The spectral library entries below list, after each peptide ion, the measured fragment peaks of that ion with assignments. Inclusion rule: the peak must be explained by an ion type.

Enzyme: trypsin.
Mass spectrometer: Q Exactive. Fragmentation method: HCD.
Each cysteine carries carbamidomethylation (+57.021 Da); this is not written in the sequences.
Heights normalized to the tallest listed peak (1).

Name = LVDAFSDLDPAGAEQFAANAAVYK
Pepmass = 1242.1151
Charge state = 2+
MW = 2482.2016
#	m/z	Abund	label
1	1937.9265	0.138	y(19)
2	1850.8887	0.063	y(18)
3	1735.8495	0.076	y(17)
4	1622.7812	0.302	y(16)
5	1507.7506	1.000	y(15)
6	1339.6613	0.215	y(13)
7	1282.6486	0.067	y(12)
8	1211.5995	0.130	y(11)
9	1082.5602	0.085	y(10)
10	976.4605	0.223	b(9)
11	954.5047	0.088	y(9)
12	861.4285	0.128	b(8)
13	843.4172	0.071	b(8)-H2O
14	807.4339	0.129	y(8)
15	754.3795	0.078	y(15) 2+
16	748.3515	0.148	b(7)
17	736.3994	0.136	y(7)
18	730.3350	0.063	b(7)-H2O
19	665.3599	0.108	y(6)
20	546.2924	0.119	b(5)
21	518.2977	0.078	a(5)
22	480.2820	0.079	y(4)
23	409.2443	0.096	y(3)
24	399.2235	0.148	b(4)
25	334.1388	0.082	internal DAF
26	328.1875	0.093	b(3)
27	310.1755	0.154	y(2)
How sure: probable, 90%

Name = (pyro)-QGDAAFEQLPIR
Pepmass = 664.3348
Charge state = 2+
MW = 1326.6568
#	m/z	Abund	label
1	973.5458	0.207	y(8)
2	902.5071	0.921	y(7)
3	755.4391	0.631	y(6)
4	626.3963	0.336	y(5)
5	573.2267	0.153	b(6)
6	498.3396	0.229	y(4)
7	426.1612	0.688	b(5)
8	405.1788	0.092	internal FEQ
9	398.1672	0.098	a(5)
10	385.2551	0.692	y(3)
11	355.1241	1.000	b(4)
12	327.1296	0.360	a(4)
13	284.0870	0.273	b(3)
14	277.1178	0.098	internal FE
15	211.1437	0.445	internal LP
16	183.1489	0.898	internal LP-CO
17	175.1186	0.384	y(1)
18	120.0808	0.187	Imm-F
How sure: confident, 99%